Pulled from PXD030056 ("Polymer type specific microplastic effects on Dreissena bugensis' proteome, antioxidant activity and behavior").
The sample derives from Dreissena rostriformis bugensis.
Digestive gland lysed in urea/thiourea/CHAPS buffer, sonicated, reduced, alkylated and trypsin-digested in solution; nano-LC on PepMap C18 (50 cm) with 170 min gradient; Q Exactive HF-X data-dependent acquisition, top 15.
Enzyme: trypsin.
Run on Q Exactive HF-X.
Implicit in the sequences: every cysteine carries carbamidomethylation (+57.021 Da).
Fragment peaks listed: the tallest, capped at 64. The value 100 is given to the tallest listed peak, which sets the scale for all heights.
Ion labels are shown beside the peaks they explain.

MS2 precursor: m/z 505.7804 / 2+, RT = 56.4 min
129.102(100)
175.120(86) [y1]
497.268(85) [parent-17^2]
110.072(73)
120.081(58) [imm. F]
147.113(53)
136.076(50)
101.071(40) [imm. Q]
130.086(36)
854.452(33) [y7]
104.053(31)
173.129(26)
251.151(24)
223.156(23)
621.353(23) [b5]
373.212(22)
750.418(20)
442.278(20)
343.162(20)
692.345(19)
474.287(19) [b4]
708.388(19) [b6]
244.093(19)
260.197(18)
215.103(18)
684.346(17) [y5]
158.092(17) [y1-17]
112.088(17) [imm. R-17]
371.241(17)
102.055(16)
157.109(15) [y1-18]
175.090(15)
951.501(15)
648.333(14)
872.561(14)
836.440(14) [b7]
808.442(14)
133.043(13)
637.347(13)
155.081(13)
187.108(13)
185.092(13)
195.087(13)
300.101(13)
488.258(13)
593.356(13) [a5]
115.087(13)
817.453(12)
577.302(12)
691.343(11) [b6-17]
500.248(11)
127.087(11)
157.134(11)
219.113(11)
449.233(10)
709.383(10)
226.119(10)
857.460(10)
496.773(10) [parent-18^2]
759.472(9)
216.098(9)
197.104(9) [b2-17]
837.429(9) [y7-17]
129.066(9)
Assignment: RGIFFSQR
Estimated probability: 0.99
Chemical formula: C46H71N15O11
Calculated monoisotopic mass: 1009.5457 Da
Intensity explained: 35%
Bond coverage: 6 of 7